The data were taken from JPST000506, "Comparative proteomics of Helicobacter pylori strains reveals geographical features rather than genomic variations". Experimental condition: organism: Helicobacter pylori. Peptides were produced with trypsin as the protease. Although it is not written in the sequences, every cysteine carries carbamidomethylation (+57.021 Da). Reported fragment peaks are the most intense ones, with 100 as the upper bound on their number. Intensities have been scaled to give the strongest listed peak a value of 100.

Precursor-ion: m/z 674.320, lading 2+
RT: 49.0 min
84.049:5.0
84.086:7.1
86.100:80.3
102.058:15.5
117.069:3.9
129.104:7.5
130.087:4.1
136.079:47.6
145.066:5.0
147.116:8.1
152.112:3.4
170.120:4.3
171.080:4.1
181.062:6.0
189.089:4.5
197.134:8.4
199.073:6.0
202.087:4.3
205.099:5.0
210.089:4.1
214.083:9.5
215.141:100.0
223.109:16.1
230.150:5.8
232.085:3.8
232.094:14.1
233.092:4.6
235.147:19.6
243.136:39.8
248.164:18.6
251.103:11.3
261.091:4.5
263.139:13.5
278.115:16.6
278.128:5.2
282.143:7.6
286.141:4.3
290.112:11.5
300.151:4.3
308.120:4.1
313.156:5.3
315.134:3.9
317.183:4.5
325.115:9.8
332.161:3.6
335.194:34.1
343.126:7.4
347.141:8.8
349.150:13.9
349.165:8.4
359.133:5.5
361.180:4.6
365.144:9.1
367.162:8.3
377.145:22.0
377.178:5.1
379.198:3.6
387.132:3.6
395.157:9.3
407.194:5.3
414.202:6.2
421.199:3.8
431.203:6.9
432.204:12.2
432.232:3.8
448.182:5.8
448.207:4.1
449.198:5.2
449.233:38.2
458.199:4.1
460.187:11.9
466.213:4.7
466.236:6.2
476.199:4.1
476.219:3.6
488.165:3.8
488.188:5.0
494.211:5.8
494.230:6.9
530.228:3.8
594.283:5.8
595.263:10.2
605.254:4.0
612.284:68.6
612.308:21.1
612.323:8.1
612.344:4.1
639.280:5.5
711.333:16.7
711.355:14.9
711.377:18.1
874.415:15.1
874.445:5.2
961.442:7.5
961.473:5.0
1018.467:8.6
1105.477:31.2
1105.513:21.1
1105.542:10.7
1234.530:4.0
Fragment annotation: 147.116 is y(1) +K, 248.164 is y(2) +T, 335.194 is y(3) +S, 449.233 is y(4) +N, 612.308 is y(5) +Y, 711.377 is y(6) +V, 874.445 is y(7) +Y, 961.473 is y(8) +S, 1018.467 is y(9) +G, 1105.513 is y(10) +S, 243.136 is b(2) +LE, 129.104 is y(1)-H2O, 130.087 is y(1)-NH3, 230.150 is y(2)-H2O, 317.183 is y(3)-H2O, 432.204 is y(4)-NH3, 594.283 is y(5)-H2O, 595.263 is y(5)-NH3, 215.141 is a(2), 214.083 is int. SGS-H2O, 232.094 is int. SGS, 395.157 is int. SGSY, 407.194 is int. GSYV, 136.079 is Y immonium
Top candidate: LESGSYVYNSTK (confidence 99%)
Modified residues: none | Calculated monoisotopic mass: 1346.6354 Da | Cleavages seen: 10 of 11 | Protein: Elongation factor G (fusA, P56002) | Position in protein: 335-346 | Observed mass: 1346.625 Da